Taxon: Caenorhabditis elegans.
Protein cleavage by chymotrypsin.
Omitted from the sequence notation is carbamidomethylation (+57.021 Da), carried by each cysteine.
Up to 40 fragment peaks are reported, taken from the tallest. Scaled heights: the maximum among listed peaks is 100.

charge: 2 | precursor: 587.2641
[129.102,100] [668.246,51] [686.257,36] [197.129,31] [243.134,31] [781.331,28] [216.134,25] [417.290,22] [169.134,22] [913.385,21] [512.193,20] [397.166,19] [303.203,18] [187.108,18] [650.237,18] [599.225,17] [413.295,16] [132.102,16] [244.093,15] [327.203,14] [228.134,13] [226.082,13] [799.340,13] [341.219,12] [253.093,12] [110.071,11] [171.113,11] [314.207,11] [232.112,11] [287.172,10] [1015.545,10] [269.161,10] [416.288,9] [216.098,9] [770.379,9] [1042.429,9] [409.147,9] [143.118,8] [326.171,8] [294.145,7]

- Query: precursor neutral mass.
  Mass (neutral) 1172.514 Da, computed as (m/z − 1.00728) × 2.

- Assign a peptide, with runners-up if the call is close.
  CVHDSSINEL (prob. 0.99)

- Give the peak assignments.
  132.102 -> y1 +L, 397.166 -> b3 +CVH, 512.193 -> b4 +D, 599.225 -> b5 +S, 686.257 -> b6 +S, 799.340 -> b7 +I, 913.385 -> b8 +N, 1042.429 -> b9 +E, 243.134 -> y2-H2O, 668.246 -> b6-H2O, 781.331 -> b7-H2O, 232.112 -> a2, 110.071 -> immonium H